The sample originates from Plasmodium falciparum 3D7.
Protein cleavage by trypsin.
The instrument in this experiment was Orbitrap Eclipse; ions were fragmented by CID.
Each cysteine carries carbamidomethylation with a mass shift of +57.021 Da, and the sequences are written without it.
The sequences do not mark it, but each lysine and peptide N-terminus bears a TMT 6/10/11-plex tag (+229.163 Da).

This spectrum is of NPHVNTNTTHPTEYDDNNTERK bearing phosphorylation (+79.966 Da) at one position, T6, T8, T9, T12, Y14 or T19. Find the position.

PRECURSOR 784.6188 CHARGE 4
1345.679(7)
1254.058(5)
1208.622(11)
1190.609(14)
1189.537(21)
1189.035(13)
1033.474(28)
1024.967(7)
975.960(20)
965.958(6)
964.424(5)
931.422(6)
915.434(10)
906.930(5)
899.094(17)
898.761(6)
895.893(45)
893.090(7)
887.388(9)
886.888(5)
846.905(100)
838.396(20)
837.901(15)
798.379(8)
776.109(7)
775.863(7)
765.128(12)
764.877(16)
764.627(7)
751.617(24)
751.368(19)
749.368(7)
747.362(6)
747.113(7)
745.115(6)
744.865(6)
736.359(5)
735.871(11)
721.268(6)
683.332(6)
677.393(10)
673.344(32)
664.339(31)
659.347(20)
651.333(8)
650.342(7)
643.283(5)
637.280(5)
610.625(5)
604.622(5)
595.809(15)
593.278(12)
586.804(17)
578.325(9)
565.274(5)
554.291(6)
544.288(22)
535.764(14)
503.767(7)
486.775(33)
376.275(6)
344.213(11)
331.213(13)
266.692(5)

NPHVNTNTTHPTEYDDNNT[+79.9663]ERK, modified at T19. T19, not Y14, is consistent with y6 2+ at 535.764, b15 2+ at 975.960 and b16 2+ at 1033.474. T19, not T12, is consistent with y6 2+ at 535.764, b15 2+ at 975.960 and b16 2+ at 1033.474. Looking at b10 2+ at 673.344, y12 2+ at 895.893 and b16 2+ at 1033.474, the match is with T19, not with T9.

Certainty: 99%
Labelled peaks:
* 376.275 = y1
* 266.692 = y2 2+
* 331.213 = y3 2+
* 535.764 = y6 2+
* 593.278 = y7 2+
* 895.893 = y12 2+
* 964.424 = y13 2+
* 643.283 = y13 3+
* 931.422 = y21 3+
* 344.213 = b1
* 578.325 = b3
* 677.393 = b4
* 503.767 = b7 2+
* 554.291 = b8 2+
* 1208.622 = b9
* 1345.679 = b10
* 673.344 = b10 2+
* 975.960 = b15 2+
* 1033.474 = b16 2+
* 486.775 = y6-H3PO4 2+
* 544.288 = y7-H3PO4 2+
* 683.332 = y9-H3PO4 2+
* 798.379 = y11-H3PO4 2+
* 846.905 = y12-H3PO4 2+
* 886.888 = y12-H2O 2+
* 887.388 = y12-NH3 2+
* 915.434 = y13-H3PO4 2+
* 965.958 = y14-H3PO4 2+
* 1190.609 = b9-H2O
* 595.809 = b9-H2O 2+
* 664.339 = b10-H2O 2+
* 1024.967 = b16-NH3 2+
* 1189.035 = b19-H3PO4 2+
* 721.268 = int(PTEYDD)
* 1189.537 = b19-H3PO4 2+ iso1